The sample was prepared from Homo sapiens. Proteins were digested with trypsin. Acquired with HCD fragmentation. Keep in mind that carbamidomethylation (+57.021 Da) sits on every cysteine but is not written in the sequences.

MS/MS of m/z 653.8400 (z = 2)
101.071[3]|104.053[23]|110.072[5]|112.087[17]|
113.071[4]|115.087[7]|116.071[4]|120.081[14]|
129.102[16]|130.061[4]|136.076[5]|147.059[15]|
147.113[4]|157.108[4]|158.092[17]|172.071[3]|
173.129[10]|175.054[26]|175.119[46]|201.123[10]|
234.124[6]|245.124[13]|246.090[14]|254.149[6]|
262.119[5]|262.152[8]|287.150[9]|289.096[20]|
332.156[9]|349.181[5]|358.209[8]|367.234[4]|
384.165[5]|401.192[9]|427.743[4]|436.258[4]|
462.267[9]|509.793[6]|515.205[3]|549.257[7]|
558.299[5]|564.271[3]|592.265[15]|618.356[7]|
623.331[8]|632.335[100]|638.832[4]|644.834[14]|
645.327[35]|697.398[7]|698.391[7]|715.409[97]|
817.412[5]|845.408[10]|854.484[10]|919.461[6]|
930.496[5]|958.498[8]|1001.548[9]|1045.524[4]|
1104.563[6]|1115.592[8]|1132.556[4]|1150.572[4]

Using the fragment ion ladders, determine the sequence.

A precursor at m/z 653.8400 with charge 2+ means a neutral mass of 1305.665 Da.

y-ion series, C-terminus onward, starting at 19.018 (water plus a proton):
y1 175.119: +156.101 = R
y2 262.152: +87.033 = S
y3 349.181: +87.029 = S
y4 462.267: +113.086 = L/I
y? 618.356: +156.089 = a mass that would fit R, or G + V
y? 715.409: +97.053 = P
MH+ - last y ion: 591.26 = residues not identified by this step

b series, N-terminal residue first, counted from a proton (1.007):
b? 175.054: +174.047 = a gap consistent with S + S
b? 289.096: +114.042 = N
b? 592.265: +303.169 = a mass that would fit F + R
b? 845.408: +253.143 = a mass that would fit P + R
b? 958.498: +113.090 = L/I
b? 1045.524: +87.026 = S
b? 1132.556: +87.032 = S
Gap from the last b ion to MH+ - H2O: 156.11 = R

Putting the steps together: [gap 174.047]N[gap 303.169]P[gap 156.089]LSSR. This is not a full sequence. Any L could be I.

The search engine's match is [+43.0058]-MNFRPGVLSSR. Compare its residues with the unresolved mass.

- [+43.0058]-M: calculated 174.046, observed 174.047
- FR: calculated 303.170, observed 303.169
- GV: calculated 156.090, observed 156.089
The whole peptide comes to 1305.661 Da, against 1305.665 measured.

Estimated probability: 99%
Fragment assignments: 715.409 is y7+; 175.119 is y1+; 645.327 is precursor-NH3++; 175.054 is b1+; 104.053 is immonium M; 289.096 is b2+; 112.087 is immonium R-NH3; 158.092 is y1-NH3+; 147.059 is a1+; 592.265 is b4+; 644.834 is precursor-H2O++; 120.081 is immonium F; 245.124 is y2-NH3+; 173.129 is int. LS-CO; 845.408 is b7+; 854.484 is y8-NH3+; 201.123 is int. LS; 332.156 is y3-NH3+; 1001.548 is y9-NH3+; 462.267 is y4+; 262.152 is y2+; 358.209 is y7++; 1115.592 is y10-NH3+; 958.498 is b8+; 697.398 is y7-H2O+; 618.356 is y6+; 1104.563 is a10+; 234.124 is int. NF-CO; 254.149 is int. PGV; 509.793 is y9++; 262.119 is int. NF; 558.299 is y10-NH3++; 349.181 is y3+; 930.496 is a8+; 817.412 is a7+; 157.108 is y1-H2O+; 1045.524 is b9+; 1132.556 is b10+; 427.743 is y8-NH3++; 436.258 is y8++; 367.234 is int. PGVL; 564.271 is a4+